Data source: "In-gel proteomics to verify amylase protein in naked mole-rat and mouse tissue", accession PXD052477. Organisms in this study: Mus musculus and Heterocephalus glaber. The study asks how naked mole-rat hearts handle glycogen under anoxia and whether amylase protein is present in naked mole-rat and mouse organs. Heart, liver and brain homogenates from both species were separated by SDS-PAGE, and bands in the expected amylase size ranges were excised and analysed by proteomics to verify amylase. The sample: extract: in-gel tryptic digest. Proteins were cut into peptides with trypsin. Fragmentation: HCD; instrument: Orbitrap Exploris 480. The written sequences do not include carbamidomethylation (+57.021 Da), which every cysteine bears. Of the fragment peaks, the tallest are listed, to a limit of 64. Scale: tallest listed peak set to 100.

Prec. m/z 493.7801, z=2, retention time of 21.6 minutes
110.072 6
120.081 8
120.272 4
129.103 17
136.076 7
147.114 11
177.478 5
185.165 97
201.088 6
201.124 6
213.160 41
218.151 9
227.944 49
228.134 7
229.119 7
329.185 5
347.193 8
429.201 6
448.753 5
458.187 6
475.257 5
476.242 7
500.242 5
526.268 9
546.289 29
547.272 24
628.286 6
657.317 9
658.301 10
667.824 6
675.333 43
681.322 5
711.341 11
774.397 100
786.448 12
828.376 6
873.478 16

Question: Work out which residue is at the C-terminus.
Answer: Lysine (K)

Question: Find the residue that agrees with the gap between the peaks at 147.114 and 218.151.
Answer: It works out to 71.037, which fits alanine (A) (residue mass 71.037).

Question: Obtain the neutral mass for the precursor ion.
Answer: 985.546 Da, i.e. (m/z − 1.00728) × 2.

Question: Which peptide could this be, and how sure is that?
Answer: LVVEVDNAK
Est. probability: 99%

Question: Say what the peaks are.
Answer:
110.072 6 ?
120.081 8 ?
120.272 4 ?
129.103 17 y1-H2O
136.076 7 ?
147.114 11 y1
177.478 5 ?
185.165 97 a2
201.088 6 ?
201.124 6 y2-NH3
213.160 41 b2
218.151 9 y2
227.944 49 ?
228.134 7 ?
229.119 7 int VE
329.185 5 ?
347.193 8 ?
429.201 6 ?
448.753 5 ?
458.187 6 int EVDN
475.257 5 ?
476.242 7 ?
500.242 5 ?
526.268 9 ?
546.289 29 y5
547.272 24 ?
628.286 6 ?
657.317 9 y6-H2O
658.301 10 y6-NH3
667.824 6 ?
675.333 43 y6
681.322 5 ?
711.341 11 ?
774.397 100 y7
786.448 12 ?
828.376 6 ?
873.478 16 y8

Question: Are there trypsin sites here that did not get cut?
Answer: The peptide contains none.